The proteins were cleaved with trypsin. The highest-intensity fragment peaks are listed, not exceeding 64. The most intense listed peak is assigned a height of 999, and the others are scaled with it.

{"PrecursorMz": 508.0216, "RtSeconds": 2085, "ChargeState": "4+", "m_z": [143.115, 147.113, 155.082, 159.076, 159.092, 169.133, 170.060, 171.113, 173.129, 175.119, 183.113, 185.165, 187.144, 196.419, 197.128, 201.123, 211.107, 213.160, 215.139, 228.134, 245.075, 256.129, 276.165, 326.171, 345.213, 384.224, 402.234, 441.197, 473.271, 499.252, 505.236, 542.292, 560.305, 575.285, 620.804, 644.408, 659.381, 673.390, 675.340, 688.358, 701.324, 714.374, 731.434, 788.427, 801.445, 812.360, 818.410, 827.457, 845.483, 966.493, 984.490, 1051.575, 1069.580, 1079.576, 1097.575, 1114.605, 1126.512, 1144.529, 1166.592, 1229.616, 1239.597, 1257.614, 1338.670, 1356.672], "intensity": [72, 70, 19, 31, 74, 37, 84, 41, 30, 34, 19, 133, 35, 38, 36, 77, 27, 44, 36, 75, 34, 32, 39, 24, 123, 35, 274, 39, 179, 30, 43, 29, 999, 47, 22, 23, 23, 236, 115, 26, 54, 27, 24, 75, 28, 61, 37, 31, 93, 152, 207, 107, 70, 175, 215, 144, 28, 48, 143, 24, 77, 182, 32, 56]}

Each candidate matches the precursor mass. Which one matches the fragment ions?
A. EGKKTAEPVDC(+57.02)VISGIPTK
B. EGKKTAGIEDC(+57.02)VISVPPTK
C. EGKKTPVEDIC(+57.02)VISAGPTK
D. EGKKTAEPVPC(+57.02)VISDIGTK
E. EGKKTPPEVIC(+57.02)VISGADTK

C fits best. Match counts for b and y ions: 3 for A, 2 for B, 10 for C, 1 for D and 1 for E.

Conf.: very high, 99%
Fragment matches:
y6	560.305
y4	402.234
y7	673.390
b10	1097.575
b9	984.490
b11	1257.614
y5	473.271
b10-H2O	1079.576
b9-H2O	966.493
internal VI-CO	185.165
y3	345.213
b11-H2O	1239.597
internal IS	201.123
y5-H2O++	228.134
y1	147.113
b12	1356.672
internal VI	213.160
internal PVED	441.197
internal PV-CO	169.133
internal PV	197.128
y4-H2O	384.224
internal ED	245.075
internal GPT	256.129
b12-H2O	1338.670
a2	159.076
internal IS-CO	173.129
y6-H2O	542.292
internal PVE	326.171
a11	1229.616
b11-NH3++	620.804
internal GP	155.082
internal IS-H2O	183.113